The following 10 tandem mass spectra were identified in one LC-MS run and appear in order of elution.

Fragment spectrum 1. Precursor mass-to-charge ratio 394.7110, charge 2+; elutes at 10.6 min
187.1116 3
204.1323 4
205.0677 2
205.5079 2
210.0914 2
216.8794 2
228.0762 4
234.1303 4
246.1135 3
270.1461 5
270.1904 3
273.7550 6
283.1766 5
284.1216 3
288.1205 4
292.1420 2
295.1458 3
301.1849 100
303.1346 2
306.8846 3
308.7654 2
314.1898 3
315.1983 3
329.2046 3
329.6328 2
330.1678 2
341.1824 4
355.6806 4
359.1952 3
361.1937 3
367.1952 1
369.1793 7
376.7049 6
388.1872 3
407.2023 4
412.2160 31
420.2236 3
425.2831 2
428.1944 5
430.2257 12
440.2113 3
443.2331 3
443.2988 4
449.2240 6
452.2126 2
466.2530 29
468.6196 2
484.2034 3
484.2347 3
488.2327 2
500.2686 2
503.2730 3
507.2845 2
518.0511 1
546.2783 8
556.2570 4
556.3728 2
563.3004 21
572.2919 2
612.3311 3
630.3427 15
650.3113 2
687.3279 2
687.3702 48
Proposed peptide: TGSIEPGK
P(correct): 99%
Elemental formula: C33H57N9O13
Calculated monoisotopic mass: 787.4076 Da
Protein: Imidazolonepropionase related amidohydrolase (CCNA_02050, A0A0H3C824)
Residues whose order the peaks leave open: S3-I4, G7-K8
Marked peaks: 204.1323 = y2; 301.1849 = y3; 430.2257 = y4; 630.3427 = y6; 687.3702 = y7; 359.1952 = b4; 488.2327 = b5; 283.1766 = y3-H2O; 412.2160 = y4-H2O; 612.3311 = y6-H2O; 341.1824 = b4-H2O; 284.1216 = int(EPG)

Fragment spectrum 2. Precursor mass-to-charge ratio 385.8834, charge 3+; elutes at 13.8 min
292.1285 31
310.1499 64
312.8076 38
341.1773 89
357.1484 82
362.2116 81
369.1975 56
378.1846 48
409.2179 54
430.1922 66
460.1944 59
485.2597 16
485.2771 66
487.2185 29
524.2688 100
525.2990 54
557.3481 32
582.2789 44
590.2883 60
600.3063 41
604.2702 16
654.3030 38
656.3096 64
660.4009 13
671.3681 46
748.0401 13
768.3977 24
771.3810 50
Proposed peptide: LGKGEDPAAVAK
P(correct): 90%
Elemental formula: C50H86N14O17
Calculated monoisotopic mass: 1154.6295 Da
Protein: Parvulin-like PPIase (CCNA_01971, A0A0H3C975)
Residues whose order the peaks leave open: L1-E5, P7-A8, A9-K12
Marked peaks: 671.3681 = y7; 485.2771 = b5; 600.3063 = b6; 768.3977 = b8; 582.2789 = b6-H2O

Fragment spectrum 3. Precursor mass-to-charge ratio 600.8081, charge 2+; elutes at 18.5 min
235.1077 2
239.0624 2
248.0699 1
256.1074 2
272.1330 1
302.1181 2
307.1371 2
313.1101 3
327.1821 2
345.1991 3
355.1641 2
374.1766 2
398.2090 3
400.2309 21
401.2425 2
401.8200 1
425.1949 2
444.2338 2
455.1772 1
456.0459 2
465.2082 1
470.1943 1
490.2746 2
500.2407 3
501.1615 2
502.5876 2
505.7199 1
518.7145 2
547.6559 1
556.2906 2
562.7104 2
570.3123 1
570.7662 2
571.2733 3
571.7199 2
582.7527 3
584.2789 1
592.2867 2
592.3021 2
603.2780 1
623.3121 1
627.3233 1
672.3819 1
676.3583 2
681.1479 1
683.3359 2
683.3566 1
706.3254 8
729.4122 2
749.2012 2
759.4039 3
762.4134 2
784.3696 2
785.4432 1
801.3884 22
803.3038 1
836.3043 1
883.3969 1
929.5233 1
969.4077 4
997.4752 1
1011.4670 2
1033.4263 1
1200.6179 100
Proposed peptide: RDFVPADPQR
P(correct): 85%
Elemental formula: C52H81N17O16
Calculated monoisotopic mass: 1199.6047 Da
Protein: Cysteine--tRNA ligase (cysS, B8GZS3)
Residues whose order the peaks leave open: R1-D2, F3-V4, P5-D7, P8-R10
Marked peaks: 400.2309 = y3; 683.3566 = y6; 272.1330 = b2; 801.3884 = b7; 784.3696 = b7-NH3; 592.3021 = parent-NH3^2; 1200.6179 = parent

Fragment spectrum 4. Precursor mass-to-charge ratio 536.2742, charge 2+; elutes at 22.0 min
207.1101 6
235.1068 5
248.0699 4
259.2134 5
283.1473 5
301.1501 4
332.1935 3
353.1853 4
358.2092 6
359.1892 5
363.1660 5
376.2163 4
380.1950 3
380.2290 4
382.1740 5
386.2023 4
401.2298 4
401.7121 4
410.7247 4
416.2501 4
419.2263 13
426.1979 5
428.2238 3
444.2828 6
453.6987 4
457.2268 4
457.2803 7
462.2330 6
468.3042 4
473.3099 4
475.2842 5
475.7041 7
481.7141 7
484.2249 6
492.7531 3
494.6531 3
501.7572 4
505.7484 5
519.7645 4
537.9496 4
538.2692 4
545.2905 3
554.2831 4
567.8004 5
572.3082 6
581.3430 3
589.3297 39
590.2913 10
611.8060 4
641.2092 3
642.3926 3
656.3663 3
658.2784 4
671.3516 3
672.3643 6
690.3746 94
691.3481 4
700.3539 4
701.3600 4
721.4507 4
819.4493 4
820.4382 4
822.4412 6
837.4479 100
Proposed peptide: AYFTNVQTK
P(correct): 99%
Elemental formula: C49H74N12O15
Calculated monoisotopic mass: 1070.5397 Da
Protein: Aminobenzoyl-glutamate utilization protein B (CCNA_01625, A0A0H3C7W5)
Residues whose order the peaks leave open: A1-Y2, Q7-K9
Marked peaks: 376.2163 = y3; 475.2842 = y4; 589.3297 = y5; 690.3746 = y6; 837.4479 = y7; 419.2263 = y7^2; 235.1068 = b2; 382.1740 = b3; 358.2092 = y3-H2O; 359.1892 = y3-NH3; 457.2803 = y4-H2O; 572.3082 = y5-NH3; 672.3643 = y6-H2O; 207.1101 = a2; 363.1660 = int(FTN); 462.2330 = int(FTNV)

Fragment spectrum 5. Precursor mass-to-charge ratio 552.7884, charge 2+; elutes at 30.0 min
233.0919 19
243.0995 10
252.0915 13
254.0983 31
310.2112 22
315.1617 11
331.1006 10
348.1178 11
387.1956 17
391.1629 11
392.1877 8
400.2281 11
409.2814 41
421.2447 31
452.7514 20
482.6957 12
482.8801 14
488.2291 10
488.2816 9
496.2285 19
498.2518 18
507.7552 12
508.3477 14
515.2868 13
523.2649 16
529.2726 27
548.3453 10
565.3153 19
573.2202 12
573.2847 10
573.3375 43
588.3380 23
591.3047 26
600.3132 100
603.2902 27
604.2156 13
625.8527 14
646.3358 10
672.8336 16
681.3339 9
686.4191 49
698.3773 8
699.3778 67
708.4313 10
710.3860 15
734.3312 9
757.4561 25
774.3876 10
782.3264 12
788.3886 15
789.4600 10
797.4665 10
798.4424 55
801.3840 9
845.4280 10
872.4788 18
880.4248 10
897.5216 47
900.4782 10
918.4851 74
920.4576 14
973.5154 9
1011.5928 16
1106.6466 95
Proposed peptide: MTDALLPSTR
P(correct): 90%
Elemental formula: C46H81N13O16S
Calculated monoisotopic mass: 1103.5645 Da
Protein: Single domain receiver protein CleA (cleA, A0A0H3C5X2)
Residues whose order the peaks leave open: L6-R10
Marked peaks: 573.3375 = y5; 686.4191 = y6; 757.4561 = y7; 872.4788 = y8; 973.5154 = y9; 233.0919 = b2; 348.1178 = b3

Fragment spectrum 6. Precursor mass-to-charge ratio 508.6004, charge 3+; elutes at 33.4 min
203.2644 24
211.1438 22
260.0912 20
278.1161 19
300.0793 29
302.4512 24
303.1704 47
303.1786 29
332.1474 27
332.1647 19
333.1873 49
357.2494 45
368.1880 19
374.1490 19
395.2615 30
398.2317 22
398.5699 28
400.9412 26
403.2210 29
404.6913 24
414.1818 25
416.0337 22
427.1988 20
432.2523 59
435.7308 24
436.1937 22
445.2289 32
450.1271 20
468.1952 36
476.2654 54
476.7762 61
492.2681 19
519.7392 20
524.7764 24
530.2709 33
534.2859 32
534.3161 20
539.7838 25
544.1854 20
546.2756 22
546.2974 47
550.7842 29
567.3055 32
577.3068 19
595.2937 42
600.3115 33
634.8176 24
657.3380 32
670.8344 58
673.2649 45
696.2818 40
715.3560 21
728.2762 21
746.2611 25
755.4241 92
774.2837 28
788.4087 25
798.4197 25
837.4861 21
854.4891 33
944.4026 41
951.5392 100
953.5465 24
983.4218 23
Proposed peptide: ALADSDPVNFHPLK
P(correct): 90%
Elemental formula: C69H106N18O21
Calculated monoisotopic mass: 1522.7780 Da
Protein: RNA-binding protein ProXp-ala (CCNA_00110, A0A0H3C2S2)
Residues whose order the peaks leave open: A1-A3, S5-D6, N9-H11, P12-K14
Marked peaks: 357.2494 = y3; 755.4241 = y6; 854.4891 = y7; 951.5392 = y8; 476.2654 = y8^2; 577.3068 = y10^2; 634.8176 = y11^2; 524.7764 = y9-H2O^2

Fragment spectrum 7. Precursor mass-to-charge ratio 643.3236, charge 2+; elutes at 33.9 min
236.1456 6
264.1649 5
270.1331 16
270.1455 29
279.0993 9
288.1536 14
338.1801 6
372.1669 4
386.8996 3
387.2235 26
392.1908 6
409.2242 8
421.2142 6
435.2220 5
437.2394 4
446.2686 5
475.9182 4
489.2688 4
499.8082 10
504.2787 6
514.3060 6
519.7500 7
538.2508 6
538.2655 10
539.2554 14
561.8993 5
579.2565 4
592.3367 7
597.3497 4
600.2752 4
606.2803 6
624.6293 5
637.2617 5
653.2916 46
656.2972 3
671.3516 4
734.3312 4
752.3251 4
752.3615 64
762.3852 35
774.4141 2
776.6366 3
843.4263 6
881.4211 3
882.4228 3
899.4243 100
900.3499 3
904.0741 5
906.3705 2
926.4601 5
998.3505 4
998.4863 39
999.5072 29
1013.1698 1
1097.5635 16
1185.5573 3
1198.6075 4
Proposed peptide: STVVFVDEAYR
P(correct): 99%
Elemental formula: C58H88N14O19
Calculated monoisotopic mass: 1284.6350 Da
Protein: Histidinol-phosphate aminotransferase 2 (hisC2, Q9A5B6)
Residues whose order the peaks leave open: Y10-R11
Marked peaks: 338.1801 = y2; 409.2242 = y3; 538.2655 = y4; 653.2916 = y5; 752.3615 = y6; 899.4243 = y7; 998.4863 = y8; 1097.5635 = y9; 1198.6075 = y10; 288.1536 = b3; 387.2235 = b4; 392.1908 = y3-NH3; 881.4211 = y7-H2O; 270.1455 = b3-H2O; 882.4228 = y7-H2O+i

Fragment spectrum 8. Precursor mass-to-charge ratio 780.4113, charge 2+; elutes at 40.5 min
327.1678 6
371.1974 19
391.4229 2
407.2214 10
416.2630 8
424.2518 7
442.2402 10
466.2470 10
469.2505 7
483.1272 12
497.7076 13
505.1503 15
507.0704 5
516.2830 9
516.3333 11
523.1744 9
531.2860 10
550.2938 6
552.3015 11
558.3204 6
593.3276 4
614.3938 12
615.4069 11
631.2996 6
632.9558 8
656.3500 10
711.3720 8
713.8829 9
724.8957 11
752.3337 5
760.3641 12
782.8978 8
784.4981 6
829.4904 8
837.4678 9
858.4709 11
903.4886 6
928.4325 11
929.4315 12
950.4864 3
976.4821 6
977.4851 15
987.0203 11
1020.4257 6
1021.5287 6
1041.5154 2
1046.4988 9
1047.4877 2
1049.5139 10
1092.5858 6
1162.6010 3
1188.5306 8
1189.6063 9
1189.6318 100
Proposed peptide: LADAPAYDEVVAAVR
P(correct): 90%
Elemental formula: C69H110N18O23
Calculated monoisotopic mass: 1558.7991 Da
Protein: Tryptophan halogenase (CCNA_00828, A0A0H3C4P5)
Residues whose order the peaks leave open: L1-A4, D8-E9, A12-R15
Marked peaks: 416.2630 = y4; 614.3938 = y6; 858.4709 = y8; 1021.5287 = y9; 1092.5858 = y10; 1189.6318 = y11; 371.1974 = b4

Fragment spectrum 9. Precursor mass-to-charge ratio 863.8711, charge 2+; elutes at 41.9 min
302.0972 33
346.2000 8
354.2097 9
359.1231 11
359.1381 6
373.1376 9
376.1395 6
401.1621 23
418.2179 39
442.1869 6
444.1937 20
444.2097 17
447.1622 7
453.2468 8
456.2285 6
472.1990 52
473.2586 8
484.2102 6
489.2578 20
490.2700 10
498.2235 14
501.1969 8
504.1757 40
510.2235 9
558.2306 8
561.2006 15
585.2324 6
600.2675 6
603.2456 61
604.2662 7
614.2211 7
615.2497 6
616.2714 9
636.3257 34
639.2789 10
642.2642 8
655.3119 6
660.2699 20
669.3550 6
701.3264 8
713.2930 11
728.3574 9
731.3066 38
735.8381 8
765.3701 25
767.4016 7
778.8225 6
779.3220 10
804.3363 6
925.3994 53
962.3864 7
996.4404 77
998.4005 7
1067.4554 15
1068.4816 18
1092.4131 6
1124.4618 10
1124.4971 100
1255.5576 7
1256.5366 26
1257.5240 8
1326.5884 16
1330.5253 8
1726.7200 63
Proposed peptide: AVDDAMGAAC[Carbamidomethyl]EFAGWR
P(correct): 99%
Elemental formula: C73H107N21O24S2
Calculated monoisotopic mass: 1725.7239 Da
Protein: Regulatory protein VirG (CCNA_01240, A0A0H3C6V8)
Residues whose order the peaks leave open: A1-V2, G14-R16
Marked peaks: 418.2179 = y3; 489.2578 = y4; 636.3257 = y5; 765.3701 = y6; 925.3994 = y7; 996.4404 = y8; 1067.4554 = y9; 1124.4971 = y10; 1255.5576 = y11; 1326.5884 = y12; 778.8225 = y14^2; 401.1621 = b4; 472.1990 = b5; 603.2456 = b6; 660.2699 = b7; 731.3066 = b8; 962.3864 = b10; 585.2324 = b6-H2O; 642.2642 = b7-H2O; 713.2930 = b8-H2O; 444.2097 = a5; 302.0972 = int(DDA); 779.3220 = y14^2+i

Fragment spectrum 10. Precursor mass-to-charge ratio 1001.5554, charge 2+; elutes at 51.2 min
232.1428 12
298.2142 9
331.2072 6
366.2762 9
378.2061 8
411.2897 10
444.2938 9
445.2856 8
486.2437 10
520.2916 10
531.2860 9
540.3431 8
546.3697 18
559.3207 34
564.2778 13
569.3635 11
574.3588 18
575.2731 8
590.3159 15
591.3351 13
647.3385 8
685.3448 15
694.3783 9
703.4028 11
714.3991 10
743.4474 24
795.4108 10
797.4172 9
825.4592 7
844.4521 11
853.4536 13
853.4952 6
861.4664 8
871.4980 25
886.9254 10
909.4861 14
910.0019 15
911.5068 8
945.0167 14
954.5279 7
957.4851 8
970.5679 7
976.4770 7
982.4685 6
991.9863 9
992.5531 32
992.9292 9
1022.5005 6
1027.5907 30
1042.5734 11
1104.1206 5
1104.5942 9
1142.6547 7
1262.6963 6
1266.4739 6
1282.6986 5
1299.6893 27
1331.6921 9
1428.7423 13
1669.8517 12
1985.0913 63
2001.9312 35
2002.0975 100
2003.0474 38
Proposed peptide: IALIYEGTNGVQALDLVGR
P(correct): 99%
Elemental formula: C89H148N24O28
Calculated monoisotopic mass: 2001.0895 Da
Protein: 3-methylmercaptopropionyl-CoA dehydrogenase (CCNA_00078, A0A0H3C3Q3)
Residues whose order the peaks leave open: G7-T8, A13-L14, G18-R19
Marked peaks: 232.1428 = y2; 331.2072 = y3; 444.2938 = y4; 559.3207 = y5; 743.4474 = y7; 871.4980 = y8; 970.5679 = y9; 1027.5907 = y10; 1299.6893 = y13; 1428.7423 = y14; 909.4861 = y17^2; 945.0167 = y18^2; 298.2142 = b3; 411.2897 = b4; 574.3588 = b5; 703.4028 = b6; 861.4664 = b8; 853.4952 = y8-H2O; 1282.6986 = y13-NH3; 844.4521 = y16-NH3^2; 957.4851 = b9-H2O; 992.5531 = parent-H2O^2; 2002.0975 = parent

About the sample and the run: Origin (species): Caulobacter vibrioides NA1000. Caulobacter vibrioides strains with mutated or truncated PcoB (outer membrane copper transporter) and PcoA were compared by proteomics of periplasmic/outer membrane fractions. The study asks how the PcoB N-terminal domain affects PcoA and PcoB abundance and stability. Experimental condition: strain: NA1000; medium: PYE. Proteolytic enzyme: trypsin. MS/MS acquired on timsTOF Pro.